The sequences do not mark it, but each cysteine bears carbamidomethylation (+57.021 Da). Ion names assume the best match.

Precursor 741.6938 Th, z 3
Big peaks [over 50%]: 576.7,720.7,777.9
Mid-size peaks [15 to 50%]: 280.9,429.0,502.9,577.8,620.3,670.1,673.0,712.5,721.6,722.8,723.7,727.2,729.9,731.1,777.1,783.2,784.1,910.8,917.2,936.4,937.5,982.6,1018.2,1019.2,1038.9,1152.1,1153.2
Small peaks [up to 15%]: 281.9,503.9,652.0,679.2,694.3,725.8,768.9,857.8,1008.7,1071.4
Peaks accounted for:
1152.1 → y9
576.7 → y9²⁺
620.3 → y10²⁺
720.7 → y12²⁺
777.1 → y13²⁺
910.8 → y16²⁺
670.1 → b7
783.2 → b8
1071.4 → b11
917.2 → b17²⁺
982.6 → b18²⁺
1038.9 → b19²⁺
652.0 → b7-H2O
784.1 → b8 isotope
Proposed sequence: LSDSPGLINSSPYEEGWMIK
Estimated probability: 0.90
Molecular formula: C99H151N23O33S
Precursor mass error: +1.4 ppm
Share of listed intensity explained: 43%
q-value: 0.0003
Measured neutral mass: 2222.060 Da

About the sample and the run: The proteins were cleaved with trypsin. The method of fragmentation was CID. Fragment masses are of low resolution, good to about 0.5 m/z.